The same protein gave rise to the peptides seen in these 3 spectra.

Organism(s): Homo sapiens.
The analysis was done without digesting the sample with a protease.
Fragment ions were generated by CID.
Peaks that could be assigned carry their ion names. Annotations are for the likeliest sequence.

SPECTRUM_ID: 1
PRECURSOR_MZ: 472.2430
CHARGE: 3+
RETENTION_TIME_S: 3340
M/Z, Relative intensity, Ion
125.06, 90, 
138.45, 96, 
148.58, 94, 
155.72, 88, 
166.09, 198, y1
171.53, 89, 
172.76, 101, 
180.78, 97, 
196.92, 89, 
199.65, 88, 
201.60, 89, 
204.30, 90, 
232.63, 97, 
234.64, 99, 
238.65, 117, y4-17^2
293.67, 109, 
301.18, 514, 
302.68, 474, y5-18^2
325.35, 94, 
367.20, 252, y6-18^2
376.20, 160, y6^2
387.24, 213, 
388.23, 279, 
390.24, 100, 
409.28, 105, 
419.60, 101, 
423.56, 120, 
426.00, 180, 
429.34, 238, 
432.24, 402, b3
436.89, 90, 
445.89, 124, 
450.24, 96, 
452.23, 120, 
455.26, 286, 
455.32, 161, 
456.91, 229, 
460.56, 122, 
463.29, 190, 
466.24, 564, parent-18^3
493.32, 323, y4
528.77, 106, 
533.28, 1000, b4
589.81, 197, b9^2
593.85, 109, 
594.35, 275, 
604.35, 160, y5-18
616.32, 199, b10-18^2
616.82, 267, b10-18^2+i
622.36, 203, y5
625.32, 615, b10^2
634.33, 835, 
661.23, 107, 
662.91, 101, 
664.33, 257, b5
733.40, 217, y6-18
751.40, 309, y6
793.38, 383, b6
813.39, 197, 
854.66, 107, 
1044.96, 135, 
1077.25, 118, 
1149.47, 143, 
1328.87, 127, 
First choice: RFQTMEEKKAF, probability 0.99

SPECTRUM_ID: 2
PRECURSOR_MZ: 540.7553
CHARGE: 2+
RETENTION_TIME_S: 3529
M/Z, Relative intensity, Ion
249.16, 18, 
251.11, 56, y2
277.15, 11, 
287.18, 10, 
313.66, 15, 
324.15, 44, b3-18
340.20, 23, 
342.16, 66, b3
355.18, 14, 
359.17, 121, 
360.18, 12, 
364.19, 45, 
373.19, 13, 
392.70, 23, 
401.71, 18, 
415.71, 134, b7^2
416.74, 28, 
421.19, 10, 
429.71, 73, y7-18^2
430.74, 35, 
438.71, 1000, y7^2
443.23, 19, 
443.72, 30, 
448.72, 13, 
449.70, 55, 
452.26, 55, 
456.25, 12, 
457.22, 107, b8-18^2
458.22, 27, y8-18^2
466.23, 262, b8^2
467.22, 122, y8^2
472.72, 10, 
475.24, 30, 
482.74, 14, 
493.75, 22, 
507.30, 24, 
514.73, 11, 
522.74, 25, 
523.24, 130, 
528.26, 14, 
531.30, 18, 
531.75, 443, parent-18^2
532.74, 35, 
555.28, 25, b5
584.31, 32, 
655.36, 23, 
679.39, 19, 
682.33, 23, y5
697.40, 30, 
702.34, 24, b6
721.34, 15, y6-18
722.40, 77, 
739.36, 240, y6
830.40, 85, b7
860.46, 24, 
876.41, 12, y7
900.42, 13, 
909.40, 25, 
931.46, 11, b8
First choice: FGHGRFQTM, probability 0.99
Apparently also in the isolation window: SRDPKLYAM (2+), giving b3 359.17, b5 584.31, b6 697.40, b7 860.46

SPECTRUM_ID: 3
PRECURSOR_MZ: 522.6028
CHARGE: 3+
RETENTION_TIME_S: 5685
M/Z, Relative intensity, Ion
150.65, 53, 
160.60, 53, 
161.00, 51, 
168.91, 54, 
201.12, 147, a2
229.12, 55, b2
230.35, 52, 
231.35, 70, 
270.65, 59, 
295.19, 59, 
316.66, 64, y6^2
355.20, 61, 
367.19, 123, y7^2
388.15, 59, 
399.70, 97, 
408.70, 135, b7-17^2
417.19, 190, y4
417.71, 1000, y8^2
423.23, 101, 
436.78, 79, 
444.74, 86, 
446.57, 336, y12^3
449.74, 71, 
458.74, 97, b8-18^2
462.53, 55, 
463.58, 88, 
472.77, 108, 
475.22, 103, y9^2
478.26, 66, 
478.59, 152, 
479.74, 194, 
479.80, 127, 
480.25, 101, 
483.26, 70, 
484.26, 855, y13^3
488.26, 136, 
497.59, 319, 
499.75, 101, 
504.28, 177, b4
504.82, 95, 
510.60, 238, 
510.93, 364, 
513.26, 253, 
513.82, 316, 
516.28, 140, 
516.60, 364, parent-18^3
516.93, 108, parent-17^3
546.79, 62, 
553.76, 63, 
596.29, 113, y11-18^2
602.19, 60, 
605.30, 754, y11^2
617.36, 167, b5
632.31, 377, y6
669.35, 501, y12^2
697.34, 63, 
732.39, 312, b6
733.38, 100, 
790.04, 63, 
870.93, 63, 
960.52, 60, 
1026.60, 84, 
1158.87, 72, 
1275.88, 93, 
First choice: DLKFIDTTSKFGHG, probability 0.99

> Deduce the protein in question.
Large ribosomal subunit protein uL3 (RPL3, P39023).

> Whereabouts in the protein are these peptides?
DLKFIDTTSKFGHG (364-377), FGHGRFQTM (374-382), RFQTMEEKKAF (378-388).

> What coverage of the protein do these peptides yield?
25/403 residues (6%).